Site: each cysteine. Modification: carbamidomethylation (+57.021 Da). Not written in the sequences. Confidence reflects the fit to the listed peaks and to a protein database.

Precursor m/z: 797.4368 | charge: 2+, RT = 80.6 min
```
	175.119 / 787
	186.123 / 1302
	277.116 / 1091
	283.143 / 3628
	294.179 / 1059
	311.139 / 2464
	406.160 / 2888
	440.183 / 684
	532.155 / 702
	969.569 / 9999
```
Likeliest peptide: YFEGKPVIEEVKR
Assignment confidence: 0.90
Modified residues: none | Calculated mass: 1592.8562 Da | Matched intensity: 81% | Backbone bonds with an ion: 4 of 12 | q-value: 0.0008 | Protein: Small ribosomal subunit protein uS8 (rpsH, Q9HWE9) | Protein positions: 65-77
Annotation:
y1: 175.119
int(GK): 186.123
int(FE): 277.116
a2: 283.143
b2: 311.139
b3: 440.183
y8: 969.569

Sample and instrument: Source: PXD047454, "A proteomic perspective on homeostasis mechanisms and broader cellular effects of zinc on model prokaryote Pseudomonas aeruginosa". The sample derives from Pseudomonas aeruginosa PAO1. The sample: material: cells; medium: M9 minimal medium; time: 16 h (mid-log phase). The protease used was trypsin. The instrument used was Q Exactive.